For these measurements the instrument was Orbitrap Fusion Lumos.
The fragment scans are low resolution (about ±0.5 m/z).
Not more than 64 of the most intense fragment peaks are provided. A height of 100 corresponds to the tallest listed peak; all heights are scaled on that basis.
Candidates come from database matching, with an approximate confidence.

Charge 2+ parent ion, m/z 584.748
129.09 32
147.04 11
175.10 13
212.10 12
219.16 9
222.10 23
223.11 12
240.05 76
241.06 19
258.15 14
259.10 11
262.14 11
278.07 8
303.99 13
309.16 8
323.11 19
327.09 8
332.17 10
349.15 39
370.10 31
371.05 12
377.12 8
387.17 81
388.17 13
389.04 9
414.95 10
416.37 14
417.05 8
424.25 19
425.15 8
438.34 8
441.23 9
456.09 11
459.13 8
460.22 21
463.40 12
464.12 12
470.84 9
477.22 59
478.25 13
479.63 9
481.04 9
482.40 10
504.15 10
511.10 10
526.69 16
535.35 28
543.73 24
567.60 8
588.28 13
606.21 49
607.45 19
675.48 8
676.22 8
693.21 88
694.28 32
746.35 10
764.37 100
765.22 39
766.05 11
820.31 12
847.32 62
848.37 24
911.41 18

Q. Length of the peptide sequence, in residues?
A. It contains 10 residues.

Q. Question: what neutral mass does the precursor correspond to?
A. Applying (m/z − 1.00728) × 2 yields 1167.481 Da.

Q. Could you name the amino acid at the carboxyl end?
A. Arginine [R].

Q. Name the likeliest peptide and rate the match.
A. EQM[Oxidation]ASEQSSR
Probability correct: 0.99

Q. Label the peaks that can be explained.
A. 175.10: y1 | 262.14: y2 | 349.15: y3 | 477.22: y4 | 606.21: y5 | 693.21: y6 | 764.37: y7 | 911.41: y8 | 258.15: b2 | 820.31: b7 | 332.17: y3-17 | 460.22: y4-17 | 588.28: y5-18 | 746.35: y7-18 | 240.05: b2-18 | 387.17: b3-18 | 459.13: b4-17 | 377.12: a3 | 478.25: y4 13C | 694.28: y6 13C | 765.22: y7 13C